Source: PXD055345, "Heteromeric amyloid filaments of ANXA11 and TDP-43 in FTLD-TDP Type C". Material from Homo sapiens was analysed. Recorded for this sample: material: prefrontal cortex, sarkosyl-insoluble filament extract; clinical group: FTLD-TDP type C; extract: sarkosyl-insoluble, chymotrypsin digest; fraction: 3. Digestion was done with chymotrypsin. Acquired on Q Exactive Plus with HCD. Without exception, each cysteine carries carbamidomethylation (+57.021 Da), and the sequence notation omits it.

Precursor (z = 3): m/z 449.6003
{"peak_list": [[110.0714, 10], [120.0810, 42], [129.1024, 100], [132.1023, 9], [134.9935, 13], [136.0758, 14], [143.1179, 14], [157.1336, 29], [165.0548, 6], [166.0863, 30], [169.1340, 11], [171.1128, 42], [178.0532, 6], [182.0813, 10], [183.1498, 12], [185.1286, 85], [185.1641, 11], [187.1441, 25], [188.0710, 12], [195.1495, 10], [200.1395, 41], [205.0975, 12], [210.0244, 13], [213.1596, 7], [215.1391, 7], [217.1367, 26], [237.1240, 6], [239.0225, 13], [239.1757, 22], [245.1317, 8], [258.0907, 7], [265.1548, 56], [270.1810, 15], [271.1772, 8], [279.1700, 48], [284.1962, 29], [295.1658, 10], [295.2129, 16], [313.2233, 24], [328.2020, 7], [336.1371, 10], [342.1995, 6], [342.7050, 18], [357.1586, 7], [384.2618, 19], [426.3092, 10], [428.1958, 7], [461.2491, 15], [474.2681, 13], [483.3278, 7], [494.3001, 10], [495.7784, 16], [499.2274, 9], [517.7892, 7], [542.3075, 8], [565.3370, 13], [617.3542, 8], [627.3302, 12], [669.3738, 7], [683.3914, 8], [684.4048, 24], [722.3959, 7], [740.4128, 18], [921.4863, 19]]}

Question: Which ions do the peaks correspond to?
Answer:
185.1286: b2+
157.1336: a2+
313.2233: b3+
921.4863: y8+
384.2618: AAKI internal
295.2129: b3-H2O+
461.2491: y8++
136.0758: imm Y
565.3370: y5+
627.3302: PCVAAK internal
426.3092: b4+
494.3001: y4+
295.1658: y2+
182.0813: y1+
683.3914: b6+
271.1772: AAK internal
617.3542: y11++
357.1586: PCV internal
517.7892: y9++
428.1958: PCVA internal
342.1995: b6++

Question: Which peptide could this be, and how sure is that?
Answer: IAKLPCVAAKIY - secure, 99%

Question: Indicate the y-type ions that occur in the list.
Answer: y1, y2, y4, y5, y8, y9 and y11.

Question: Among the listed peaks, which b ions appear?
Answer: b2, b3, b4 and b6.

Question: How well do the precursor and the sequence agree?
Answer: Calc. m/z 449.6003, error -0.1 ppm.

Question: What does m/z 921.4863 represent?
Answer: The peak at m/z 921.4863 belongs to y8+, i.e. the last 8 residues (PCVAAKIY), charge 1+.